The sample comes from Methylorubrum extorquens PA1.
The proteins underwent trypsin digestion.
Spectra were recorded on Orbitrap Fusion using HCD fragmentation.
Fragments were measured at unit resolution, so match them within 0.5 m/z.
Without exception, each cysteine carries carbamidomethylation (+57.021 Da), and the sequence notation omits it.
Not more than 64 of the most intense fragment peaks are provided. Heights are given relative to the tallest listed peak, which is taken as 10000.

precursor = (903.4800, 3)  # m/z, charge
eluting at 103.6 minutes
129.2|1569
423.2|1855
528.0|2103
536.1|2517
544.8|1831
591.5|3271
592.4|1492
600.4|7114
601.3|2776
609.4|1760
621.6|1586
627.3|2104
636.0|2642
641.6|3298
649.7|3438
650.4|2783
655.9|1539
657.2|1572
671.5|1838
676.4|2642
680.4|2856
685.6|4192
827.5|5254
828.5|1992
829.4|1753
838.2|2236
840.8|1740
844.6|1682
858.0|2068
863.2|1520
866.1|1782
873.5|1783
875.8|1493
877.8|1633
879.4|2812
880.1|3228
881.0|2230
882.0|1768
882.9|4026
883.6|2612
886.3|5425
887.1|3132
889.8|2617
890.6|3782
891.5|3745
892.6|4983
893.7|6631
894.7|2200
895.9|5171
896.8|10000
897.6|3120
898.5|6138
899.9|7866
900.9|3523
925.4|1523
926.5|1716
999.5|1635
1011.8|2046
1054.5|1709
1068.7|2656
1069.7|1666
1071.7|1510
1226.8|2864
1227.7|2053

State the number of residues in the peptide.
27 residues.

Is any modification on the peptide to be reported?
No, there is none to report.

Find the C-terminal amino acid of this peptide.
K, lysine.

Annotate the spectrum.
129.2 (y1-H2O) | 600.4 (b12^2+) | 609.4 (y5) | 649.7 (b13^2+) | 680.4 (y6) | 685.6 (b14^2+) | 827.5 (y7) | 828.5 (y7 M+1) | 840.8 (b18-H2O^2+) | 844.6 (b8) | 883.6 (y18^2+) | 898.5 (y8) | 926.5 (b9-NH3) | 1011.8 (y9) | 1054.5 (b11-NH3) | 1068.7 (y10) | 1069.7 (y10 M+1) | 1071.7 (b11) | 1226.8 (y12) | 1227.7 (y12 M+1)

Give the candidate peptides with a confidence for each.
QFFGGHGIVGAQVALGTGLAFADAYLK (prob. 99%)